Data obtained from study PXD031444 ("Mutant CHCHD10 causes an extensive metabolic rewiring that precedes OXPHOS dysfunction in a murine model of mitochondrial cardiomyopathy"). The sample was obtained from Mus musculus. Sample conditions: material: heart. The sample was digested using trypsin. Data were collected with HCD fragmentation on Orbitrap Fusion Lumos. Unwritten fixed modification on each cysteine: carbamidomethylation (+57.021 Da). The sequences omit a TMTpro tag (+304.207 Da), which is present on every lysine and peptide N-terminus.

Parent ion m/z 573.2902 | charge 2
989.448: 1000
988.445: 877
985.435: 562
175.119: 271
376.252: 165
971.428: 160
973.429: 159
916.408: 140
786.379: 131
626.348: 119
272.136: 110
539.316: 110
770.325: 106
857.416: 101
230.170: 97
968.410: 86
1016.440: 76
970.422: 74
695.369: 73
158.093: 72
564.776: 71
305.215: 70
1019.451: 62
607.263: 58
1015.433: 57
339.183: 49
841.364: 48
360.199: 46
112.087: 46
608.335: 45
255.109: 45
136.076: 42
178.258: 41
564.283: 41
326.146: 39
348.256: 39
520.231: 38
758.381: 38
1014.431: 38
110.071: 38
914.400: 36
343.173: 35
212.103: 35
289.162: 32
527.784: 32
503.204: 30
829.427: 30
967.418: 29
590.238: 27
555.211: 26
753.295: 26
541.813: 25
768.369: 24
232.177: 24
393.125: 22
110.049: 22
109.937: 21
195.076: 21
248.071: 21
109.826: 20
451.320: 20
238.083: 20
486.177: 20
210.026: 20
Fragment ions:
175.119 y_1 +R
289.162 y_2 +N
360.199 y_3 +A
520.231 y_4 +C
607.263 y_5 +S
770.325 y_6 +Y
376.252 b_1 +A
539.316 b_2 +Y
626.348 b_3 +S
786.379 b_4 +C
857.416 b_5 +A
158.093 y_1-17
272.136 y_2-17
343.173 y_3-17
503.204 y_4-17
590.238 y_5-17
753.295 y_6-17
608.335 b_3-18
768.369 b_4-18
348.256 a_1
758.381 a_4
829.427 a_5
564.283 precursor-18^2
564.776 precursor-17^2
112.087 imm R-17
136.076 imm Y
305.215 whole tag
Suggested sequence: AYSCANR (prob. 99%)
Mods: only the fixed ones
Calculated monoisotopic mass: 1144.5620 Da
Precursor error: +3.4 ppm
Explained intensity: 32%
Bonds covered: 6 of 6
Protein's organism: Mus musculus
Order not fixed by the main ion series: none